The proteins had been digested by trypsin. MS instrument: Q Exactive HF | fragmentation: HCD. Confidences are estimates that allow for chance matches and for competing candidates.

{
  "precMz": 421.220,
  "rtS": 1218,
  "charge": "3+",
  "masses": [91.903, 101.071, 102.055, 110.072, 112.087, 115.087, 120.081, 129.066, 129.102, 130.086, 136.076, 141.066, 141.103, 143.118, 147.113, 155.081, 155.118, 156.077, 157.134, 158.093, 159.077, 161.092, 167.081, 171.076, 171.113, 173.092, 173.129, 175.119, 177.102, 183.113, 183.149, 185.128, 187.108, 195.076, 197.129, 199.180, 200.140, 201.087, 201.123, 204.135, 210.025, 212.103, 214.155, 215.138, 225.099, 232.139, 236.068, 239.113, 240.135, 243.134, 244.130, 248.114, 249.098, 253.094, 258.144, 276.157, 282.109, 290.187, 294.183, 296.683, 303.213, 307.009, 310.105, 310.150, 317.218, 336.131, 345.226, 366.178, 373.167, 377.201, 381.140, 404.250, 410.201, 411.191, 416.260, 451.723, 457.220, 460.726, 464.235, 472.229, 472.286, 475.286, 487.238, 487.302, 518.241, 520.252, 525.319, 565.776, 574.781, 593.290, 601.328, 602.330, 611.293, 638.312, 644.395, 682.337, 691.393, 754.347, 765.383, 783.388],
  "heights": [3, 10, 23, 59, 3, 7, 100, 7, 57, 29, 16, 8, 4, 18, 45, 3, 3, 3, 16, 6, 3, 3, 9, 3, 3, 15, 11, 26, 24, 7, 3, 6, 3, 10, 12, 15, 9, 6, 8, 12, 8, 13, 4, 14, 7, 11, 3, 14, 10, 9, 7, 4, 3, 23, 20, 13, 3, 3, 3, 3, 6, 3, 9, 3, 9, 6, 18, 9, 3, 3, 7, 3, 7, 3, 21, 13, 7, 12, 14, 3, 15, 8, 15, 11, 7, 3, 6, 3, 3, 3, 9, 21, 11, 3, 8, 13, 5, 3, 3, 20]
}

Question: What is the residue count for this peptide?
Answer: Residues: 11.

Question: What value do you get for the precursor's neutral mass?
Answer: Applying (m/z − 1.00728) × 3 yields 1260.638 Da.

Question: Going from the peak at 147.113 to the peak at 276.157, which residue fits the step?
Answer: Gap 129.044: glutamate (E), residue mass 129.043.

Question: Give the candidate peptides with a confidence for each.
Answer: ILDHTAFSTEK
Probability correct: 99%
Alternative assignments: none

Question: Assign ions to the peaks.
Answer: Imm-E 102.06 | Imm-H 110.07 | Imm-F 120.08 | y1-H2O 129.10 | y1-NH3 130.09 | y1 147.11 | a2 199.18 | b4++ 240.14 | y2-H2O 258.14 | y2 276.16 | int HTA 310.15 | int LDH 366.18 | y3 377.20 | y8-H2O++ 451.72 | int HTAF 457.22 | y8++ 460.73 | y4 464.24 | y9++ 518.24 | y10-H2O++ 565.78 | y10++ 574.78 | y5-H2O 593.29 | y6 682.34 | y7-H2O 765.38 | y7 783.39

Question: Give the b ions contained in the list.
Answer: b4.

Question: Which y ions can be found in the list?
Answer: y1, y2, y3, y4, y6, y7, y8, y9 and y10.

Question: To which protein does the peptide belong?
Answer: Zinc finger protein 639 (ZNF639, Q9UID6), residues 93 to 103.

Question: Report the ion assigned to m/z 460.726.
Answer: m/z 460.726 corresponds to y8++, i.e. the last 8 residues (HTAFSTEK), charge 2+.